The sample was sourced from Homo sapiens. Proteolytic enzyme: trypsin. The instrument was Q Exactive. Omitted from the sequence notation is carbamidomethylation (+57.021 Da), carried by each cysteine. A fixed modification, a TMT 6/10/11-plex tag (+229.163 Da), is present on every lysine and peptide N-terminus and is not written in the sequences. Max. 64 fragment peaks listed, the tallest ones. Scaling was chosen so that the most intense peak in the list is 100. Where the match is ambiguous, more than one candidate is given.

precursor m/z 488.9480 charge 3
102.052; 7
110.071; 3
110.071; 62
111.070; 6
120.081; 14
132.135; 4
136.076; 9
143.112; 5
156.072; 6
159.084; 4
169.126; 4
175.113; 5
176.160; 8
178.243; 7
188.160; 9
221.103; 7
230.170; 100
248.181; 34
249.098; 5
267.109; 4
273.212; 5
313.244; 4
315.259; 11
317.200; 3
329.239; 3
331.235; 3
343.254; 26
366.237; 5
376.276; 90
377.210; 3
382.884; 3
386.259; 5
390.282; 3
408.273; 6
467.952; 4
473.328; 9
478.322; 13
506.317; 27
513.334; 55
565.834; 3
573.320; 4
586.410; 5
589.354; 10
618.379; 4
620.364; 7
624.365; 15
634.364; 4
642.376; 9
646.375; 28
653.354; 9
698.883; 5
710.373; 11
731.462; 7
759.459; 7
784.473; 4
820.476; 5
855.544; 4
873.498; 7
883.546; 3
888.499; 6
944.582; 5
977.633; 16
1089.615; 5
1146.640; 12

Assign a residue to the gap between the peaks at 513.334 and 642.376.
The peaks are 129.042 apart, matching glutamate (E) with residue mass 129.043.

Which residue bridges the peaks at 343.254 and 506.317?
The peaks are 163.063 apart, matching tyrosine (Y) with residue mass 163.063.

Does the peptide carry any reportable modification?
Yes, namely oxidation on M3.

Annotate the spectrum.
- 376.276: y1
- 513.334: y2
- 642.376: y3
- 343.254: b1
- 506.317: b2
- 653.354: b3
- 710.373: b4
- 624.365: y3-18
- 589.354: b3-64
- 646.375: b4-64
- 759.459: b5-64
- 888.499: b6-64
- 315.259: a1
- 478.322: a2
- 249.098: internal-EH-18
- 267.109: internal-EH
- 110.071: immonium H
- 136.076: immonium Y
- 230.170: tag ion

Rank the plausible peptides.
1. LYM[Oxidation]GLEHK	99%

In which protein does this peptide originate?
N-lysine methyltransferase SMYD2 (SMYD2, Q9NRG4), residues 391 to 398.

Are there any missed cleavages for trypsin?
Count: 0.

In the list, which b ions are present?
b1, b2, b3 and b4.

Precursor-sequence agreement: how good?
Calc. m/z 488.9477, error +0.7 ppm.